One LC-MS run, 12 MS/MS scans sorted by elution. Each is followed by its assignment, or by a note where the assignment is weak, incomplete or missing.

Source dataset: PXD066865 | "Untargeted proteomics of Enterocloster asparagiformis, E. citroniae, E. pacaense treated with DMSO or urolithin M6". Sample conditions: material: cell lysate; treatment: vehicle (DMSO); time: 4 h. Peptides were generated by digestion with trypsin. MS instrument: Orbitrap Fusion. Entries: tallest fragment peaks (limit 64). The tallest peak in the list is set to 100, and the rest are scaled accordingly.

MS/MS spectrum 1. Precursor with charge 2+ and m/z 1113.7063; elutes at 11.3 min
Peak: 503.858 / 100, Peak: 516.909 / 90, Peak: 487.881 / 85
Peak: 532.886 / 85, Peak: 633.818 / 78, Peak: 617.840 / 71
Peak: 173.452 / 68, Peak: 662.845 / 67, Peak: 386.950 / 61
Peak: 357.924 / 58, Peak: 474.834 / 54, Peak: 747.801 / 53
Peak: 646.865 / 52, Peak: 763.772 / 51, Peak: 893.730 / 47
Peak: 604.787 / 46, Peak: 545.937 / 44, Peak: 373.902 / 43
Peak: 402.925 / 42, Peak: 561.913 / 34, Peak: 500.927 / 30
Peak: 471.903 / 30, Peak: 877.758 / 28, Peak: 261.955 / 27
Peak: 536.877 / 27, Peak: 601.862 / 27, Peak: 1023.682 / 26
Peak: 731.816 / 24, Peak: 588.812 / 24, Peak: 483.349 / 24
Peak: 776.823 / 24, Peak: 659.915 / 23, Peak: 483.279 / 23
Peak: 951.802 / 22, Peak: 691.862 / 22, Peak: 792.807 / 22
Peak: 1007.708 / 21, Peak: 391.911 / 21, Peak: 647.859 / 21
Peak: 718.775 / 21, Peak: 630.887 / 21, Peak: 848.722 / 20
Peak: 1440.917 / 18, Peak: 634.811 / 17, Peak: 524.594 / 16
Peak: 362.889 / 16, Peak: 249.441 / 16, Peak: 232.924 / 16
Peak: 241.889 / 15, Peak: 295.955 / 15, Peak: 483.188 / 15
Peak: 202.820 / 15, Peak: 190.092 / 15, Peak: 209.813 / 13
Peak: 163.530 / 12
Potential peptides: unassigned

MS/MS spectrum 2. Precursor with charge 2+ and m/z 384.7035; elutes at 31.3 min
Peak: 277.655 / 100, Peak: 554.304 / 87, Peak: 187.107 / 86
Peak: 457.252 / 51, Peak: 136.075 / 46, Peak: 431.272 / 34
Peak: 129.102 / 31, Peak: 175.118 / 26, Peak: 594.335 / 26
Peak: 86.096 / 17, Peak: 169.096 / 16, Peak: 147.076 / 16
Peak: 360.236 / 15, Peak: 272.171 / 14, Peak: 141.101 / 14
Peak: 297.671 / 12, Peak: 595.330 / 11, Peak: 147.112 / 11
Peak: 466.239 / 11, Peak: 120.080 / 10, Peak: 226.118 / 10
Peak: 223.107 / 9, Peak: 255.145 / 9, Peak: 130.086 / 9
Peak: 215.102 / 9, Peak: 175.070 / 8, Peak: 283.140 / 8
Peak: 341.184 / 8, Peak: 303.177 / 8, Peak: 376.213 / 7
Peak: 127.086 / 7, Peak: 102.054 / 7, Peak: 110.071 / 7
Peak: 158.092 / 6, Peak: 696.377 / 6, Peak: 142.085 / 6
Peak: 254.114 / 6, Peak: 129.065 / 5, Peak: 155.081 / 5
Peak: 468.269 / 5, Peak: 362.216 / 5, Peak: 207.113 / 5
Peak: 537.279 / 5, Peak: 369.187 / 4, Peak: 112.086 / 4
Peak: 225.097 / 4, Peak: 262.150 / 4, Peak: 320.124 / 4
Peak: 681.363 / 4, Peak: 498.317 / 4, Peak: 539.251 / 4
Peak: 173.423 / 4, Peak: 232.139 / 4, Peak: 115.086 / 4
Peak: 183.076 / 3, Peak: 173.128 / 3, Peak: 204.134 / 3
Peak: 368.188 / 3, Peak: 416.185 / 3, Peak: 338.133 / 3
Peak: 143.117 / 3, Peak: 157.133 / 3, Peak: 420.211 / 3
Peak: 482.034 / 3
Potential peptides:
* DVPANPR, doubtful
What each peak is: 175.118 [y1 +R], 272.171 [y2 +P], 457.252 [y4 +AN], 554.304 [y5 +P], 277.655 [y5++], 215.102 [b2 +DV], 158.092 [y1-NH3], 255.145 [y2-NH3], 369.187 [y3-NH3], 537.279 [y5-NH3], 187.107 [a2], 141.101 [PA-CO internal], 169.096 [PA internal], 283.140 [PAN internal], 112.086 [imm(R-NH3)]

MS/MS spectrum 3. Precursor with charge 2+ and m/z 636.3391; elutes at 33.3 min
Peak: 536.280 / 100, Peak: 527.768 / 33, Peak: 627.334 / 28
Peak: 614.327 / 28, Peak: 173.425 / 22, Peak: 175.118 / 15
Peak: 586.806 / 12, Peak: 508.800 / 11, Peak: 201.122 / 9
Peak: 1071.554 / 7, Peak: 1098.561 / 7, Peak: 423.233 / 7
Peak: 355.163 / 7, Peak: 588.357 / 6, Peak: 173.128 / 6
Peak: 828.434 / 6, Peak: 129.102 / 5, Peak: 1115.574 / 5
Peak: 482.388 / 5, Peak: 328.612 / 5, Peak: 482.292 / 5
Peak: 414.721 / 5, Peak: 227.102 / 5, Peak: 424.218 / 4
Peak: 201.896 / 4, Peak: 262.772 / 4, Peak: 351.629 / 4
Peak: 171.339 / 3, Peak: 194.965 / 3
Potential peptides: unassigned

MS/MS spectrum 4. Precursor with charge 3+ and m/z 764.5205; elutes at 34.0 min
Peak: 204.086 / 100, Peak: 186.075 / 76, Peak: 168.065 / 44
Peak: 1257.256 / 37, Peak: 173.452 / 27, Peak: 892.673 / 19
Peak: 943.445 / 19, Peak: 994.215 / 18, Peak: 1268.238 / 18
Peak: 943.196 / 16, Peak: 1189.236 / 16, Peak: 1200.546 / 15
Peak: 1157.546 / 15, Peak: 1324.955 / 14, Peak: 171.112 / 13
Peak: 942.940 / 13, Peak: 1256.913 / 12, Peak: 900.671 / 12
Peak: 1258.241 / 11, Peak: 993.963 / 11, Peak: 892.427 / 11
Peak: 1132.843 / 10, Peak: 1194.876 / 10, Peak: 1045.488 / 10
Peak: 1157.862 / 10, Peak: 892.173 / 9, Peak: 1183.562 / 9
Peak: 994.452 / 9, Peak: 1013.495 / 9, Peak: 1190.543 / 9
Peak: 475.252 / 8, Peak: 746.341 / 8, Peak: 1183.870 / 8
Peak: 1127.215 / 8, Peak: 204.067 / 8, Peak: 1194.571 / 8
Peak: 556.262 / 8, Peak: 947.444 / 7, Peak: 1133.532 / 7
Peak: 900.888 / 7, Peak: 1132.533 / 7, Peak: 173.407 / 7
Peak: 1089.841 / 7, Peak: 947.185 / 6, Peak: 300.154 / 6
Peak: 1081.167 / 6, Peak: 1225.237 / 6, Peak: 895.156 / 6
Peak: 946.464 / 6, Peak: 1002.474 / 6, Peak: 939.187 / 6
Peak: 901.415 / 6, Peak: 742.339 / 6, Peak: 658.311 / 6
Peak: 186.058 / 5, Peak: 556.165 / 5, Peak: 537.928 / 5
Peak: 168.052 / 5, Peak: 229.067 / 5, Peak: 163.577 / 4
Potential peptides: no confident match

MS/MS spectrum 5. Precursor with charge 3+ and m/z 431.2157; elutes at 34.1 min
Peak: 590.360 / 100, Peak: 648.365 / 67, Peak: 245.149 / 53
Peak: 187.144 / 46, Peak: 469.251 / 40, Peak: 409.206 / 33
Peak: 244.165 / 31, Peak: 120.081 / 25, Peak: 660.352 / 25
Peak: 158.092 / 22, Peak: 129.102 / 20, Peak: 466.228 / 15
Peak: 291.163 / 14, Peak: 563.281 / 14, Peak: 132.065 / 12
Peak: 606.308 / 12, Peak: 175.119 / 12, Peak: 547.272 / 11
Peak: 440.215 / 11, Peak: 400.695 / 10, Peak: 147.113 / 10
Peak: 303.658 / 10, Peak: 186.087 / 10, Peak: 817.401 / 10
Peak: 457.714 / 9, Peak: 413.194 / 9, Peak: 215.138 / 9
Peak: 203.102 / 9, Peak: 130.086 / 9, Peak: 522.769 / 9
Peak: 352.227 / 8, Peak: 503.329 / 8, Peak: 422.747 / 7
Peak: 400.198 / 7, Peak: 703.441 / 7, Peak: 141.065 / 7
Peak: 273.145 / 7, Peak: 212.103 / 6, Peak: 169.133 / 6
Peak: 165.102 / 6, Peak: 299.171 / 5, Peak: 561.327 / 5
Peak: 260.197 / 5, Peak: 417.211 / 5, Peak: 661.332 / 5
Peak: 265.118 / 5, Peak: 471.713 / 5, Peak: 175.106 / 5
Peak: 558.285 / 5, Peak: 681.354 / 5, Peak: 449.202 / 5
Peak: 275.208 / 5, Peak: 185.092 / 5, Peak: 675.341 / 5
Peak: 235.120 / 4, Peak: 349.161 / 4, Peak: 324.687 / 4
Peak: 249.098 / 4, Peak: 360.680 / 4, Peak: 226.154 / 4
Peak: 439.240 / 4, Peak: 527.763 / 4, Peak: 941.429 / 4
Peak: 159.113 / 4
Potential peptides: no peptide assigned

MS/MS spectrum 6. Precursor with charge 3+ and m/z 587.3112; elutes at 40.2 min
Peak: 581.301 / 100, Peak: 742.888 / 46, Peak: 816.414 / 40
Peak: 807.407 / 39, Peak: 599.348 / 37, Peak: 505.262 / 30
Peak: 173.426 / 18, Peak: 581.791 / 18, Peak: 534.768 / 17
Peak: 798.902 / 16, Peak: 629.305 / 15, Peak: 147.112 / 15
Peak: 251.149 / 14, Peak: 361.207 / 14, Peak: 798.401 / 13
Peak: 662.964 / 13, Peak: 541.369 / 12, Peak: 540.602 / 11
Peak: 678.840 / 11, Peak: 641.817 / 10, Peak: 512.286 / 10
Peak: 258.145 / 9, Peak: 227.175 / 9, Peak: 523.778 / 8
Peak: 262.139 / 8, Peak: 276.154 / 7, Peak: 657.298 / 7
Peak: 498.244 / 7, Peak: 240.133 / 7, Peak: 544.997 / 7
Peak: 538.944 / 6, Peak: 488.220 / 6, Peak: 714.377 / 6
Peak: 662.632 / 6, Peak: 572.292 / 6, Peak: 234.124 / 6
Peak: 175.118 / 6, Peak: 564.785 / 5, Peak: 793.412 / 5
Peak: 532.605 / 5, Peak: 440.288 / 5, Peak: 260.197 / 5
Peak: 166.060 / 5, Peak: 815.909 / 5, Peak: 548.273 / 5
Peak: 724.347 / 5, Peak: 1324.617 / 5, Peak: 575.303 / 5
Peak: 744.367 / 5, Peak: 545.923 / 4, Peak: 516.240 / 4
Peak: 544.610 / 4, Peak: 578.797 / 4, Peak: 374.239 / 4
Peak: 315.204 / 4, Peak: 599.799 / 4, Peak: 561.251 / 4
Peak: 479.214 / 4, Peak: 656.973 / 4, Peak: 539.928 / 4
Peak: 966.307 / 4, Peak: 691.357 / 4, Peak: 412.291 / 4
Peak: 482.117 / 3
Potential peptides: not identified

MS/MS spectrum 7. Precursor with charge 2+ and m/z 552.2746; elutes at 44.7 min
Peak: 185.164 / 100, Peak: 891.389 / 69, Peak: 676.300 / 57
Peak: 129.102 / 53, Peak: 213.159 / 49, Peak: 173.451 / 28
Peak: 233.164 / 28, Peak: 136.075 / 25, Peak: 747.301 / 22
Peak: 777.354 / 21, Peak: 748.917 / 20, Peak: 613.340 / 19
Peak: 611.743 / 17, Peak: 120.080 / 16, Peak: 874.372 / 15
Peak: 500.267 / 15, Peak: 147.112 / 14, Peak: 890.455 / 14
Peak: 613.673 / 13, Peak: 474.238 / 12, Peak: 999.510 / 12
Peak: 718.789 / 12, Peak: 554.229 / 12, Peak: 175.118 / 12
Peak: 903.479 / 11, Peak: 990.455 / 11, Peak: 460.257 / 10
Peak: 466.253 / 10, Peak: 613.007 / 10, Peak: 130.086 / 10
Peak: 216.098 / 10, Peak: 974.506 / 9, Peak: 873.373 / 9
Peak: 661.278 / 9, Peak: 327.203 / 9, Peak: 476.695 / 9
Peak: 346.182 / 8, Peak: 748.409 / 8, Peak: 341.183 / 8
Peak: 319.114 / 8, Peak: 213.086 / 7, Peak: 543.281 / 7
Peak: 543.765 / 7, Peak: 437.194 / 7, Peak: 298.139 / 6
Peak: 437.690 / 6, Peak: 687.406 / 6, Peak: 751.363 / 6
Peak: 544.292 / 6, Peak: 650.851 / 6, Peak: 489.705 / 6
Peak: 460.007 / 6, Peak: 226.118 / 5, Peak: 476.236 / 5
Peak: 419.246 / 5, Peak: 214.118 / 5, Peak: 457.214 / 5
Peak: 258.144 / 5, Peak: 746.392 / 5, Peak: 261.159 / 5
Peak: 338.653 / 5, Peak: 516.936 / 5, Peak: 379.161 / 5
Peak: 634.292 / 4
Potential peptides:
* IVNTPAEC[+58.0055]AK, fairly confident
What each peak is: 147.112 [y1 +K], 379.161 [y3 +C[+58.0055]A], 676.300 [y6 +PAE], 338.653 [y6++], 777.354 [y7 +T], 891.389 [y8 +N], 990.455 [y9 +V], 213.159 [b2 +IV], 327.203 [b3 +N], 129.102 [y1-H2O], 130.086 [y1-NH3], 873.373 [y8-H2O], 874.372 [y8-NH3], 437.194 [y8-H2O++], 437.690 [y8-NH3++], 185.164 [a2], 543.765 [precursor-NH3++], 214.118 [VN internal], 216.098 [NT internal], 298.139 [PAE internal]

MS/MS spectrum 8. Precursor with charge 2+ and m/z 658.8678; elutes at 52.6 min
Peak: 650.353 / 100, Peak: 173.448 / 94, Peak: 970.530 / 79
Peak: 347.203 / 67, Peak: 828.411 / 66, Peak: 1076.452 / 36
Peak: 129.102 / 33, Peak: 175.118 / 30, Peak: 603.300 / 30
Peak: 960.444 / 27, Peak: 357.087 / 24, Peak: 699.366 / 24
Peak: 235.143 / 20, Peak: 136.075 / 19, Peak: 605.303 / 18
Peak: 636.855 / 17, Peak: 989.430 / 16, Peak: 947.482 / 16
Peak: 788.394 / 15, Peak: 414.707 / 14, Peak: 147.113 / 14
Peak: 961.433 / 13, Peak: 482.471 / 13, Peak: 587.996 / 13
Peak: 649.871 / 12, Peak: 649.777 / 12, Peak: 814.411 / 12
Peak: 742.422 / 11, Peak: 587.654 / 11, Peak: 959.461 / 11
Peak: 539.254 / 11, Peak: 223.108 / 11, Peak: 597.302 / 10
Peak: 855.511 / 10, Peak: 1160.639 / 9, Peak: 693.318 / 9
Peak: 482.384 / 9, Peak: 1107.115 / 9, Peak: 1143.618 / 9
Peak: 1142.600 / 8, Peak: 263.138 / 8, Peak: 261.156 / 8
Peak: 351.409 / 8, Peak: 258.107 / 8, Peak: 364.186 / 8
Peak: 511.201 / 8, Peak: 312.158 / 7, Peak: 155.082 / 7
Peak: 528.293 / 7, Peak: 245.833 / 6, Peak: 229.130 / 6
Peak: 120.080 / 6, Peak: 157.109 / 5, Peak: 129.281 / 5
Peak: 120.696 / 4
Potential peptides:
* RVLGSGTALDTAR, leaning
What each peak is: 175.118 [y1 +R], 347.203 [y3 +TA], 1160.639 [y12], 742.422 [b8], 855.511 [b9 +L], 970.530 [b10 +D], 1142.600 [b12 +TA], 157.109 [y1-H2O], 229.130 [y2-NH3], 1143.618 [y12-NH3], 649.871 [precursor-H2O++], 650.353 [precursor-NH3++]

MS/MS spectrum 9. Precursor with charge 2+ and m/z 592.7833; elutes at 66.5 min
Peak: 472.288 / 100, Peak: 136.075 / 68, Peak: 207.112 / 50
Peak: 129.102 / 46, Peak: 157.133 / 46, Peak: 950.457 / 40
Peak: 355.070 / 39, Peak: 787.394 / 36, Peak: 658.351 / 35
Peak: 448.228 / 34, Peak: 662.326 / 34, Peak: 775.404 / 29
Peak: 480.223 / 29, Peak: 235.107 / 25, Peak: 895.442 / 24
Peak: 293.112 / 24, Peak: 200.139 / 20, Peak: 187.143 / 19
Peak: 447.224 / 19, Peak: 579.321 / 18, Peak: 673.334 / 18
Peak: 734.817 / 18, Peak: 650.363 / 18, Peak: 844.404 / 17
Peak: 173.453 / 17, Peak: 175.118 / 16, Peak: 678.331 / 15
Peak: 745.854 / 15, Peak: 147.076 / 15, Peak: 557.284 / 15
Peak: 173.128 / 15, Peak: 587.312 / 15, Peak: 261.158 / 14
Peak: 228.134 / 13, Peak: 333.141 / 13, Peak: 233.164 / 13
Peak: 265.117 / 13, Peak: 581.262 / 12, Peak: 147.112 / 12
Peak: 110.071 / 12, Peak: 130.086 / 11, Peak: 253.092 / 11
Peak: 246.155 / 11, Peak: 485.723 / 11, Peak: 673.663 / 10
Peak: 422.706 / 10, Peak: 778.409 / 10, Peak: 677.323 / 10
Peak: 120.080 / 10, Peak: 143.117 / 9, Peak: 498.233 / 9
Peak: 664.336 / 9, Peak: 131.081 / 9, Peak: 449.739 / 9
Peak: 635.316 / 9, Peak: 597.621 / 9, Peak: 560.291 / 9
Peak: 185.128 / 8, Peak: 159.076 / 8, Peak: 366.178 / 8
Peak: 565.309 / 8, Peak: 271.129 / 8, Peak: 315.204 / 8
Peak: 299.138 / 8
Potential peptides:
* AYYEADPSIR, fairly confident
Elemental formula: C53H77N13O18
Share of listed intensity explained: 31%
Residues the ladder does not order: A1-Y2, P7-I9
What each peak is: 175.118 [y1 +R], 472.288 [y4 +PSI], 587.312 [y5 +D], 658.351 [y6 +A], 787.394 [y7 +E], 950.457 [y8 +Y], 235.107 [b2 +AY], 207.112 [a2], 136.075 [imm(Y)]

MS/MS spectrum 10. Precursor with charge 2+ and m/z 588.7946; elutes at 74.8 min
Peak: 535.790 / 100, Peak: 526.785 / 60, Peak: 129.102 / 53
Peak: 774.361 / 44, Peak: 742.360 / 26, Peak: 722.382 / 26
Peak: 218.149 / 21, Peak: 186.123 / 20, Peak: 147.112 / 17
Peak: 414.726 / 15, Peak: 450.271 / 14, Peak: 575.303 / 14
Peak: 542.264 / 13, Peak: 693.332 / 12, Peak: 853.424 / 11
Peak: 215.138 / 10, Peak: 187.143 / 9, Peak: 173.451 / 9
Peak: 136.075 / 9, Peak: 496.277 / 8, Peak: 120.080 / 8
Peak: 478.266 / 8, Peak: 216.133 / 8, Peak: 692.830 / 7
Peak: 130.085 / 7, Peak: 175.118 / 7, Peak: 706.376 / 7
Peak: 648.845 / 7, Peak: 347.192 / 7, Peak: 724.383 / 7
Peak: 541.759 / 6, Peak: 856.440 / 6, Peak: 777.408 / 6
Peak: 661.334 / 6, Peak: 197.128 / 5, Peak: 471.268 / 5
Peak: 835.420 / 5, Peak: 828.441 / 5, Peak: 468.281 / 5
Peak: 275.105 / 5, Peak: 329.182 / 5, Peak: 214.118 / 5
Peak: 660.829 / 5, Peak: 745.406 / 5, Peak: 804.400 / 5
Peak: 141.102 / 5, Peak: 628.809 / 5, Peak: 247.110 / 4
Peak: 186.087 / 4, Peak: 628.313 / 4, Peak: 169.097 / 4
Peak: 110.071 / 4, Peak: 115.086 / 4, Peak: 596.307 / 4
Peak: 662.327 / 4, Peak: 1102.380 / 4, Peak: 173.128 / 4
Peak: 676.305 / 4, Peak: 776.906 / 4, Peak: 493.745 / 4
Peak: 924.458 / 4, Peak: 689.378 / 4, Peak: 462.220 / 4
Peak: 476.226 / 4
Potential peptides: none found

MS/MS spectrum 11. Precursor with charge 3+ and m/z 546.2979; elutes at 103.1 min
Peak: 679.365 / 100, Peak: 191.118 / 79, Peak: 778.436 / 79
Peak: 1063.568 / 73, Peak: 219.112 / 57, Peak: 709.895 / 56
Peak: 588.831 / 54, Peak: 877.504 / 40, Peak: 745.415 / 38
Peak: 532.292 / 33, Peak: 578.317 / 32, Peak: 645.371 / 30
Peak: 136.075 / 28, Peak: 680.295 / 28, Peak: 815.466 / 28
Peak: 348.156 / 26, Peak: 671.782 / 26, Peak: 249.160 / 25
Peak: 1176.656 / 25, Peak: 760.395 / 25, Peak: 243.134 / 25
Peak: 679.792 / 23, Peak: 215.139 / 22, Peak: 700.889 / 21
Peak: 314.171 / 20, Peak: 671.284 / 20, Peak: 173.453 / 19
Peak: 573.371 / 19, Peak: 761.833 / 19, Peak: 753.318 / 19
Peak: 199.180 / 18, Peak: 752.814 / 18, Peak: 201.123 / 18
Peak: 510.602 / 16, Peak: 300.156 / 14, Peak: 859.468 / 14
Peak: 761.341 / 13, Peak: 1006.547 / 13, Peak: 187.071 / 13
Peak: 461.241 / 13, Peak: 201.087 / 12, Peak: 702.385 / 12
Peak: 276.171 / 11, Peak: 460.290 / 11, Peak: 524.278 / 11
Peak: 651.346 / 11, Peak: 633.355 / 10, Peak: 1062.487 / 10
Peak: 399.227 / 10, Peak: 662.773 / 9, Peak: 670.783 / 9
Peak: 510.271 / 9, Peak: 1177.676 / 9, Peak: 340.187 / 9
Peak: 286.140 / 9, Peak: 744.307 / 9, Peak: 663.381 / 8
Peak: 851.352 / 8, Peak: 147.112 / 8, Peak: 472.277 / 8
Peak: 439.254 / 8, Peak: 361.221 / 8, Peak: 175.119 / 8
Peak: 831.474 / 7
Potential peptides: unknown

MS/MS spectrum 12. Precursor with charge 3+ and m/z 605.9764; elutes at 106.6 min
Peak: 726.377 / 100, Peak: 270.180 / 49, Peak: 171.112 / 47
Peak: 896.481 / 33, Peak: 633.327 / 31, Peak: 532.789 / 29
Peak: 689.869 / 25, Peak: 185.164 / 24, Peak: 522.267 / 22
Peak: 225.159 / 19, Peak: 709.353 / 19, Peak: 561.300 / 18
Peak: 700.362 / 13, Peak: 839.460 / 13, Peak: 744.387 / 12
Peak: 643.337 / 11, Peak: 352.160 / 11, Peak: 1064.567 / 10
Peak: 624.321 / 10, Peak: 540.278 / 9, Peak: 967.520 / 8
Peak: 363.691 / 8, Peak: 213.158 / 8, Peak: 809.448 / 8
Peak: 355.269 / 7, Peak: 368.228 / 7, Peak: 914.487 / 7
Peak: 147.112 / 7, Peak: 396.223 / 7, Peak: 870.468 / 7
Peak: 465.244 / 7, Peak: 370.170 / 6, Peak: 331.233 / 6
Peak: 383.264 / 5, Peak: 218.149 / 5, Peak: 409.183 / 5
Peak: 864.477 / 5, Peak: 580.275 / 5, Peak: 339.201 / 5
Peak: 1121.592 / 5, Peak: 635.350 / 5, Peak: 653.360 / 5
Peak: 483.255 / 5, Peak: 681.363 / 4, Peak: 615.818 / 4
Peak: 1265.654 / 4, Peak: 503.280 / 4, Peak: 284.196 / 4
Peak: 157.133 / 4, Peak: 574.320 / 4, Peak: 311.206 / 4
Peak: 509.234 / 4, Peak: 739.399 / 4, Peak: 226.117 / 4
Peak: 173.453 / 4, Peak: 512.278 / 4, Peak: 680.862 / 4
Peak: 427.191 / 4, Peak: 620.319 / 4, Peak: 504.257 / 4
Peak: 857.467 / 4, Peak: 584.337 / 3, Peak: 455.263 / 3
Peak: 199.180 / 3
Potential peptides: no confident match